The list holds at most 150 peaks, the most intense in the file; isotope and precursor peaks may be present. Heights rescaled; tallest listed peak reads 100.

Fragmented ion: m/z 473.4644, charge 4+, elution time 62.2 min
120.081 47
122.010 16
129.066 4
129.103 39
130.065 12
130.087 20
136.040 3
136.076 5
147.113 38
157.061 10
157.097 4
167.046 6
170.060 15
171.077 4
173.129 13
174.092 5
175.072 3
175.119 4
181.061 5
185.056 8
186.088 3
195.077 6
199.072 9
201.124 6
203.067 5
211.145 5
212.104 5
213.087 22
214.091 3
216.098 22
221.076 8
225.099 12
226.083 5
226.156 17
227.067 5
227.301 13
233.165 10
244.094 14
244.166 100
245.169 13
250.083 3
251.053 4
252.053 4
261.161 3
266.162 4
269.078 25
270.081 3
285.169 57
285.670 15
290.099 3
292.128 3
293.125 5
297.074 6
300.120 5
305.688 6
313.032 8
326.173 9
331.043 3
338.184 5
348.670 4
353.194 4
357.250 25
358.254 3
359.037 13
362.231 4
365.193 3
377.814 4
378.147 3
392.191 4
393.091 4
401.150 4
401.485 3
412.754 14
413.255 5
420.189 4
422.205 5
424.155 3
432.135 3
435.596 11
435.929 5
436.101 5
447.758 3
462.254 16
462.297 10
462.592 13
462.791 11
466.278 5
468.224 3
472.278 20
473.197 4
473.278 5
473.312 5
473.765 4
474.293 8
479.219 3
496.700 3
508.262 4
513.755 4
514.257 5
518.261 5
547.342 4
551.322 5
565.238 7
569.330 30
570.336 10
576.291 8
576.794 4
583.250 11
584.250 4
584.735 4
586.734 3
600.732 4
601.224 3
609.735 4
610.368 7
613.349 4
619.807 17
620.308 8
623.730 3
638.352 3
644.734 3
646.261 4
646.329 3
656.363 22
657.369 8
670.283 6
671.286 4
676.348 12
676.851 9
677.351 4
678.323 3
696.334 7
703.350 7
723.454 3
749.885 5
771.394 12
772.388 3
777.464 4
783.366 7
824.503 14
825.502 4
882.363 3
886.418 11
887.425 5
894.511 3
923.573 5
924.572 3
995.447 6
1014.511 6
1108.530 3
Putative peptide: NEC[+45.9877]FLSHKDDSPDLPK
Probability correct: 99%
Residues the ladder does not order: N1-E2, P12-D13
Peaks accounted for: 244.166 -> y2 | 285.169 -> y5^2+ | 120.081 -> imm F | 129.103 -> y1-H2O | 147.113 -> y1 | 569.330 -> y5 | 357.250 -> y3 | 269.078 -> internal C[+45.9877]F-CO | 213.087 -> internal PD | 656.363 -> y6 | 216.098 -> a2 | 130.087 -> y1-NH3 | 619.807 -> y11^2+ | 226.156 -> y2-H2O | 285.670 -> y5^2+ M+1 | 244.094 -> b2 | 245.169 -> y2 M+1 | 173.129 -> internal LS-CO | 225.099 -> internal SH | 676.348 -> y12^2+ | 771.394 -> y7 | 886.418 -> y8 | 233.165 -> internal FL-CO | 570.336 -> y5 M+1 | 676.851 -> y12^2+ M+1 | 326.173 -> internal PDL | 620.308 -> y11^2+ M+1 | 657.369 -> y6 M+1 | 185.056 -> internal DS-H2O | 576.291 -> y10^2+ | 297.074 -> internal C[+45.9877]F | 1014.511 -> y9 | 201.124 -> internal LS | 466.278 -> internal LSHK | 551.322 -> y5-H2O | 203.067 -> internal DS | 887.425 -> y8 M+1 | 338.184 -> internal LSH | 211.145 -> internal LP | 749.885 -> y13^2+ | 226.083 -> b2-H2O | 227.067 -> b2-NH3 | 300.120 -> internal DSP | 266.162 -> internal HK | 353.194 -> internal SHK | 576.794 -> y10^2+ M+1 | 609.735 -> b10-NH3^2+ | 677.351 -> y12^2+ M+2 | 393.091 -> b3 | 175.072 -> internal DS-CO | 214.091 -> internal PD M+1 | 261.161 -> internal FL | 468.224 -> internal SHKD | 358.254 -> y3 M+1 | 270.081 -> internal C[+45.9877]F-CO M+1 | 638.352 -> y6-H2O

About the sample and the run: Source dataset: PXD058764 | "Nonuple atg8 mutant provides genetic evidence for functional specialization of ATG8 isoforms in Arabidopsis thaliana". In terms of species, the sample is from Arabidopsis thaliana. Sample conditions: strain: Col-0; material: seedlings, 7-day-old; extract: streptavidin pull-down of biotinylated proteins, on-bead trypsin digest. Digestion of the proteins employed trypsin. Spectra were recorded on Orbitrap Exploris 480 using HCD fragmentation.